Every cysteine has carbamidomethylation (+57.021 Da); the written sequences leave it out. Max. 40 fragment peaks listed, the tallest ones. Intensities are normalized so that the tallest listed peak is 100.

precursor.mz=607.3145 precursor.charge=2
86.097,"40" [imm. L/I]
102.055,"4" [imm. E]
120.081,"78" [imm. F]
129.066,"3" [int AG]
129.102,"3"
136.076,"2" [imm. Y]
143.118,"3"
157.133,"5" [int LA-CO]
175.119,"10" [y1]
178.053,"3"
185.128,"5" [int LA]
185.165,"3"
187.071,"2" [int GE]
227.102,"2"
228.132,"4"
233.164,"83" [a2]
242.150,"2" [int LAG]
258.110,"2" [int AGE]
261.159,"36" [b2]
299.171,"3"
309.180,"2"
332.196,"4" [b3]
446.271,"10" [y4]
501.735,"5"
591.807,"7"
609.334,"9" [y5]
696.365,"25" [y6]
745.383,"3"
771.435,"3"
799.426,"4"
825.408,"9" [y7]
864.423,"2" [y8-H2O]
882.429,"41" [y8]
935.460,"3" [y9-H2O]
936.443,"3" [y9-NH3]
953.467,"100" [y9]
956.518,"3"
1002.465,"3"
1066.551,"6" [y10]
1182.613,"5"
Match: FLAGESYGTLR (very strong, 99%)
Mods: none | Chemical formula: C55H84N14O17 | Cleavages seen: 8 of 10 | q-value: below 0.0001 | Precursor neutral mass: 1212.614 Da | Residues the ladder does not order: G8-L10
Probable second peptide in the scan: INAIEVPEGAGPELEKR (3+, m/z 608.00): b2 228.132, b3 299.171, y6 771.435, y9 956.518, y11 1182.613

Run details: The sample was prepared from Amycolatopsis mediterranei S699. Recorded for this sample: material: cells. Protein digestion was performed with trypsin. Data acquired on Q Exactive.